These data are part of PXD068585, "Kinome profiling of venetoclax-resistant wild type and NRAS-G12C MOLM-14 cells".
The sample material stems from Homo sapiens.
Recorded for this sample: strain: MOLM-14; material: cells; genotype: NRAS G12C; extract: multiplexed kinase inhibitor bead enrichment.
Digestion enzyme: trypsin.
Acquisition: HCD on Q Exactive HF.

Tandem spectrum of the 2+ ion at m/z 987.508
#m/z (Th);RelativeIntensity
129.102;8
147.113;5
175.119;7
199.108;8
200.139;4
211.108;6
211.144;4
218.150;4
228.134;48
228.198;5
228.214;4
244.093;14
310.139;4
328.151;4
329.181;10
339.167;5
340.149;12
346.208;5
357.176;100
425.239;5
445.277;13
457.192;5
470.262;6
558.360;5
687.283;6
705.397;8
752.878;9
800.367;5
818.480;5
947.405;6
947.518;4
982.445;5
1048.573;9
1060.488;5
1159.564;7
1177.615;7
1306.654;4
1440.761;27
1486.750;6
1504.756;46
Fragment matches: 147.113 = y1, 218.150 = y2, 346.208 = y3, 445.277 = y4, 558.360 = y5, 705.397 = y6, 818.480 = y7, 947.518 = y8, 1048.573 = y9, 1177.615 = y10, 1306.654 = y11, 1504.756 = y13, 752.878 = y13^2+, 228.134 = b2, 357.176 = b3, 470.262 = b4, 129.102 = y1-18, 1440.761 = y13-64, 1486.750 = y13-18, 211.108 = b2-17, 339.167 = b3-18, 340.149 = b3-17, 200.139 = a2, 329.181 = a3, 199.108 = int(PT), 211.144 = int(LP), 244.093 = int(NE), 310.139 = int(PTE-18), 328.151 = int(PTE), 457.192 = int(PTEE), 687.283 = int(PTEETE)
Likeliest peptide: INELPTEETEIM[Oxidation]IVQAK [99%]
Modified residues: oxidation on M12
Intensity explained: 89%
Bond coverage: 14 of 16
Observed mass: 1973.001 Da